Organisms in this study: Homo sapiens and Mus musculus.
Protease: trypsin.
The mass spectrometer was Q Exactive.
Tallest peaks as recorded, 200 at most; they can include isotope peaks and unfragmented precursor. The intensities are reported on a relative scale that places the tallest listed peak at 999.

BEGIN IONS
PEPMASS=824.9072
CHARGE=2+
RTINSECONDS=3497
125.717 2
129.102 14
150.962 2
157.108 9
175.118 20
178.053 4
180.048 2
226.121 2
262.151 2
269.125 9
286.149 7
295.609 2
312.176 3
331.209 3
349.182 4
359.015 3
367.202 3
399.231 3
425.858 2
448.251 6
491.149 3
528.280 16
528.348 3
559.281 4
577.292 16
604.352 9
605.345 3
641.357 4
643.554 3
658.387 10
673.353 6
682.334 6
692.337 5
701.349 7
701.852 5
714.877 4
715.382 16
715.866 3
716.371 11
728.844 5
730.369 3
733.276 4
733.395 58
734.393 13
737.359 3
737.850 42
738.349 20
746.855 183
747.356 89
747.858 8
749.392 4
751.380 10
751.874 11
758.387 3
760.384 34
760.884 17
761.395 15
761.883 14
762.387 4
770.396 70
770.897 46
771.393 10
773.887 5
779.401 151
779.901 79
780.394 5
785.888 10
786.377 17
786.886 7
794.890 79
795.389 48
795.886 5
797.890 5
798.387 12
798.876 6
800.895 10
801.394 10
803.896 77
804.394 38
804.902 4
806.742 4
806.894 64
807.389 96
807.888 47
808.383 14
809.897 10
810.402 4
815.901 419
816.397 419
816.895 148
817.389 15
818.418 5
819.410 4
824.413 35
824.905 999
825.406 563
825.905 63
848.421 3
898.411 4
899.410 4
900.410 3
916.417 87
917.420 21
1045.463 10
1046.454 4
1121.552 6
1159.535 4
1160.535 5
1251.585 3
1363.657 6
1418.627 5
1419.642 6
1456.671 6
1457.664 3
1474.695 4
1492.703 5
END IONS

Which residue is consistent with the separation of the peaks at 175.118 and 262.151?
Delta = 87.033; match: serine (S) (residue mass 87.032).

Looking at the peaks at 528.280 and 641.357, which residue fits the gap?
The residue mass of leucine or isoleucine (L/I) is 113.084, which matches the gap of 113.077.

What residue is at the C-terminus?
Arginine [R].

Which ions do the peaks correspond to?
ion	m/z
parent++	824.905
parent++ 13C	825.406
parent-H2O++	815.901
parent-H2O++ 13C	816.397
parent-H2O++ 13C2	816.895
b7	916.417
parent++ 13C2	825.905
y6	733.395
b12++	737.850
y12++	760.384
b7 13C	917.420
b12++ 13C	738.349
y1	175.118
y12++ 13C	760.884
b4	528.280
y6-H2O	715.382
y6 13C	734.393
y12-NH3++	751.874
y6-NH3	716.371
y12-H2O++	751.380
b8	1045.463
y1-H2O	157.108
y5	604.352
b2-NH3	269.125
b2	286.149
y11	1363.657
b12-H2O	1456.671
y11++	682.334
y4	448.251
b12-H2O++	728.844
b12	1474.695
y3	349.182
b7-H2O	898.411
b7-H2O 13C	899.410
b5	641.357
y7	848.421
b3	399.231
b7-H2O 13C2	900.410
b12-H2O 13C	1457.664
y6++	367.202
y2	262.151

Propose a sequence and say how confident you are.
ERLELC[+57.0215]DERVSSR
Reliability: near certain
Alternatives: n/a

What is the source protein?
Cytochrome b-c1 complex subunit 6, mitochondrial (UQCRH, P07919, Homo sapiens), residues 48 to 60.

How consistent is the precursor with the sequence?
Theoretical m/z 824.9072; mass error 0.0 ppm.

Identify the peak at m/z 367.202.
m/z 367.202 = y6++; the last 6 residues (ERVSSR), charge 2+.